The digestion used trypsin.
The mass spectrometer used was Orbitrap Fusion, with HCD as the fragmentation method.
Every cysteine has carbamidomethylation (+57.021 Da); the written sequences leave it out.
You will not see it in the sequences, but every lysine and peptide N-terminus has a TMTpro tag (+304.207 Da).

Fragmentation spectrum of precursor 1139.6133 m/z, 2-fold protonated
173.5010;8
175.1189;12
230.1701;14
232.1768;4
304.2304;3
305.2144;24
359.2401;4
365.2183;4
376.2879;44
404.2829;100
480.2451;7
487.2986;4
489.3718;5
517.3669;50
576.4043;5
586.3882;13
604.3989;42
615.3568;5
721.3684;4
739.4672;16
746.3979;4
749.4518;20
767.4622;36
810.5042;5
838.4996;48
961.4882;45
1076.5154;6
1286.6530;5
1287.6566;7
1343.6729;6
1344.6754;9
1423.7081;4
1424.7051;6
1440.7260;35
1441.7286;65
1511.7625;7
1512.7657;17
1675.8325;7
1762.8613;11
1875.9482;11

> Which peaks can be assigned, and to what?
175.1189 [y1], 305.2144 [tag ion], 359.2401 [y3], 365.2183 [internal PGPL], 376.2879 [a1], 404.2829 [b1], 480.2451 [internal PGPLD], 487.2986 [y4], 489.3718 [a2], 517.3669 [b2], 576.4043 [a3], 586.3882 [b3-H2O], 604.3989 [b3], 615.3568 [y5], 739.4672 [a4], 746.3979 [y6], 749.4518 [b4-H2O], 767.4622 [b4], 810.5042 [a5], 838.4996 [b5], 961.4882 [y8], 1076.5154 [y9], 1286.6530 [y11], 1287.6566 [y11 13C], 1343.6729 [y12], 1344.6754 [y12 13C], 1423.7081 [y13-NH3], 1424.7051 [y13-NH3 13C], 1440.7260 [y13], 1511.7625 [y14]

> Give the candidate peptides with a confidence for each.
VLSYAPGPLDTNMQQLAR - near certain, 99%

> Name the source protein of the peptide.
Sepiapterin reductase (Spr, P18297), residues 194 to 211 (other genes whose proteins hold it: 1).

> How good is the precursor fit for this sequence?
m/z (calc) = 1139.6129; error = +0.4 ppm.

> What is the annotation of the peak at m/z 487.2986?
For m/z 487.2986, the assignment is y4: the last 4 residues (QLAR), charge 1+.

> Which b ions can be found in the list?
b1, b2, b3, b4 and b5.